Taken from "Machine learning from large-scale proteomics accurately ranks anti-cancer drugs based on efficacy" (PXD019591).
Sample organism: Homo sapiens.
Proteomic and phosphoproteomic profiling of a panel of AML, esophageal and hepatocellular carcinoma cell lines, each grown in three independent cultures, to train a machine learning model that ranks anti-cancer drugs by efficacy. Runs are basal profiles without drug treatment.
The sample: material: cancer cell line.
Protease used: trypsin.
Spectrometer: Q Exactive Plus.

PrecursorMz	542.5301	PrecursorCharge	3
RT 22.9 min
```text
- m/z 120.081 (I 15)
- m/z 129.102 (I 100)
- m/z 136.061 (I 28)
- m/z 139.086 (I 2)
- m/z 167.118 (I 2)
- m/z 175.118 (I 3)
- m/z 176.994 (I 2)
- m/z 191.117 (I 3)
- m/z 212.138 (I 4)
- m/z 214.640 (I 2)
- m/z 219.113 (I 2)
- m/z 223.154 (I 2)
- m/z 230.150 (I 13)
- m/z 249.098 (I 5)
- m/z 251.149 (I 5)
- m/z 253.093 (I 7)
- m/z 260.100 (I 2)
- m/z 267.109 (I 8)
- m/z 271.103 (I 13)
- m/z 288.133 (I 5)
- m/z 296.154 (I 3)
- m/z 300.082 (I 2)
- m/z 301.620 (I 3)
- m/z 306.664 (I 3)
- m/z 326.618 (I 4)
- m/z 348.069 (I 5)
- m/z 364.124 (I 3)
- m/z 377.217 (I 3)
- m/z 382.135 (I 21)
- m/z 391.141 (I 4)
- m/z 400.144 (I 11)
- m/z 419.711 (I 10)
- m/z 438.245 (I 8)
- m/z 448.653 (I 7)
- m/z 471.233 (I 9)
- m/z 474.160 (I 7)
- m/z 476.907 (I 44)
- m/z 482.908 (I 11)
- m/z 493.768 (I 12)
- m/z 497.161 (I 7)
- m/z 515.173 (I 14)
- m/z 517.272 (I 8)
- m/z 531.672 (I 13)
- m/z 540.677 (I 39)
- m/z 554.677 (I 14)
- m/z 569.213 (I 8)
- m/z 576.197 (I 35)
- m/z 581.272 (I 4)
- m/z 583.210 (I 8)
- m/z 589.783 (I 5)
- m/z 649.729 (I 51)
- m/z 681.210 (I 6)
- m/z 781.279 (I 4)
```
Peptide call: TKFAS(ph)DDEHDEHD - near certain, 99%
Mods: phosphorylation on S5 | Chemical formula: C63H89N18O31P | Matched intensity: 46% | Bond coverage: 8 of 12 | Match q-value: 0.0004 | Species: Homo sapiens | Observed mass: 1624.568 Da | Peptide ends: one end was not made by the enzyme
Identified fragments:
* 120.081 = imm F
* 191.117 = int. FA-CO
* 212.138 = b2-H2O
* 219.113 = int. FA
* 230.150 = b2
* 249.098 = int. EH-H2O
* 253.093 = y2-H2O
* 267.109 = int. EH
* 271.103 = y2
* 326.618 = y5²⁺
* 377.217 = b3
* 382.135 = y3-H2O
* 391.141 = y6²⁺
* 400.144 = y3
* 448.653 = y7²⁺
* 497.161 = y4-H2O
* 515.173 = y4
* 517.272 = b5-H3PO4
* 540.677 = y9-H3PO4²⁺
* 576.197 = y10-H3PO4²⁺
* 649.729 = y11-H3PO4²⁺
* 781.279 = y6